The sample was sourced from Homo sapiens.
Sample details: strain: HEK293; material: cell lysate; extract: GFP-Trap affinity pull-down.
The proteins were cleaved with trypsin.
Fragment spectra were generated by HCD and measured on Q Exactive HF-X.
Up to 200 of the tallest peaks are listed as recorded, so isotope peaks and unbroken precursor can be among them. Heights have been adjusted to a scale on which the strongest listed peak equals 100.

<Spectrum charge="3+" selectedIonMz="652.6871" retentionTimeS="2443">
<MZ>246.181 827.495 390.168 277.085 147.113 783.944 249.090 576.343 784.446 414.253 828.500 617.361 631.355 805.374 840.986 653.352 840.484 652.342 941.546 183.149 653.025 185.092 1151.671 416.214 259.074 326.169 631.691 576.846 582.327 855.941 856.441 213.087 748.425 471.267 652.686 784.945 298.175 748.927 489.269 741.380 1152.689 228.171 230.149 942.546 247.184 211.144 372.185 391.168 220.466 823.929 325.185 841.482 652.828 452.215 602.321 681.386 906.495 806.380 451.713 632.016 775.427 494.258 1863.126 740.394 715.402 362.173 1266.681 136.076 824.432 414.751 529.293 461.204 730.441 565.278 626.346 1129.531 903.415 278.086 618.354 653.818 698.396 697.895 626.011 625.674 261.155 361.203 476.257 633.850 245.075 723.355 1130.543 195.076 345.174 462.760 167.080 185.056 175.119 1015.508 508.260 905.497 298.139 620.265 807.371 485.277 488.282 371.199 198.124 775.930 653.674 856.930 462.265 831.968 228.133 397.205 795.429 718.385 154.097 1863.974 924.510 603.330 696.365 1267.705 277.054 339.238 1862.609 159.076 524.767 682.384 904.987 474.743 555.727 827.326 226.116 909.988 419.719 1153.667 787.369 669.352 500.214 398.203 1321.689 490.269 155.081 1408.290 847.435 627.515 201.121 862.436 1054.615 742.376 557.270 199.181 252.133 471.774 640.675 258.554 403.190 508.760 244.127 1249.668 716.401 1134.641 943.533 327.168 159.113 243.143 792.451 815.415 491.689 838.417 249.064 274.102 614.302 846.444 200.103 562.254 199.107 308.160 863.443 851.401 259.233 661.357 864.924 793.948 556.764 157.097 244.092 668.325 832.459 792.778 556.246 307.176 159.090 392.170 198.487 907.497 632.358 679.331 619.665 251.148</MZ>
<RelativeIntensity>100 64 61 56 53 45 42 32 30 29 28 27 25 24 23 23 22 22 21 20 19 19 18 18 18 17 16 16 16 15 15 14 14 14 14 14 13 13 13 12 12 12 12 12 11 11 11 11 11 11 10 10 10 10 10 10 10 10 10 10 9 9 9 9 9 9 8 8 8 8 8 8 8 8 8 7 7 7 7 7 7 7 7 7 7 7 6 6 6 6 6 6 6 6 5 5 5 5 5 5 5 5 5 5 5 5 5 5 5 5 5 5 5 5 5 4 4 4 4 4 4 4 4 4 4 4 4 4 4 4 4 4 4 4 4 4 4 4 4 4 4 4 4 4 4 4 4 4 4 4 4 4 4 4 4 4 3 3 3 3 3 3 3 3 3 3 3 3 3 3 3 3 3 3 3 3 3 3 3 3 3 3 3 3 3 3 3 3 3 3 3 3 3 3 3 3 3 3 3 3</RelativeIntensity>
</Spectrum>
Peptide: M(+15.99)EIATKDPLNPIKQDVK
Estimated probability: 0.99
Mods: oxidation on M1
Elemental formula: C85H146N22O28S
Theoretical neutral mass: 1955.0398 Da
Mass error: -0.1 ppm
Bonds covered: 15 of 16
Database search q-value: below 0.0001
Source protein: Inorganic pyrophosphatase (PPA1, Q15181)
Taxon: Homo sapiens
Precursor neutral mass: 1955.039 Da
Stretches of unproven order: M1-E2
Labelled peaks: 147.113 y1+, 246.181 y2+, 361.203 y3+, 489.269 y4+, 617.361 y5+, 730.441 y6+, 827.495 y7+, 414.253 y7++, 941.546 y8+, 471.267 y8++, 1054.615 y9+, 1151.671 y10+, 576.343 y10++, 1266.681 y11+, 633.850 y11++, 697.895 y12++, 748.425 y13++, 783.944 y14++, 840.484 y15++, 277.085 b2+, 390.168 b3+, 461.204 b4+, 562.254 b5+, 805.374 b7+, 403.190 b7++, 451.713 b8++, 1015.508 b9+, 508.260 b9++, 1129.531 b10+, 565.278 b10++, 855.941 b15++, 228.171 y2-H2O+, 924.510 y8-NH3+, 462.265 y8-H2O++, 462.760 y8-NH3++, 1134.641 y10-NH3+, 1249.668 y11-NH3+, 775.427 y14-NH3++, 831.968 y15-NH3++, 213.087 b2-CH4SO+, 259.074 b2-H2O+, 326.169 b3-CH4SO+, 397.205 b4-CH4SO+, 626.346 b6-CH4SO+, 741.380 b7-CH4SO+, 787.369 b7-H2O+, 556.764 b10-NH3++, 1321.689 b12-H2O+, 847.435 b15-NH3++, 249.090 a2+, 362.173 a3+, 631.355 prec-CH4SO+++, 652.686 prec+++, 183.149 internal PL-CO, 211.144 internal PL, 228.133 internal LN, 230.149 internal TK, 244.092 internal QD, 244.127 internal KD, 325.185 internal PLN, 327.168 internal TKD-H2O, 339.238 internal PIK, 345.174 internal TKD, 372.185 internal KQD, 416.214 internal ATKD, 582.327 internal PIKQD, 247.184 y2+ iso1, 278.086 b2+ iso1, 391.168 b3+ iso1, 392.170 b3+ iso2, 414.751 y7++ iso1, 452.215 b8++ iso1, 490.269 y4+ iso1, 508.760 b9++ iso1, 557.270 b10-NH3++ iso1, 576.846 y10++ iso1, 631.691 prec-CH4SO+++ iso1, 653.025 prec+++ iso1, 698.396 y12++ iso1, 748.927 y13++ iso1, 775.930 y14-NH3++ iso1, 784.446 y14++ iso1, 784.945 y14++ iso2, 806.380 b7+ iso1, 828.500 y7+ iso1, 840.986 y15++ iso1, 841.482 y15++ iso2, 856.441 b15++ iso1, 942.546 y8+ iso1, 1130.543 b10+ iso1
Further peaks fit a co-eluting peptide: M(+15.99)SM(+15.99)KEVDEQMLNVQNK, charge 3, m/z 652.63; its peaks: 261.155 y2+, 488.282 y4+, 602.321 y5+, 715.402 y6+, 846.444 y7+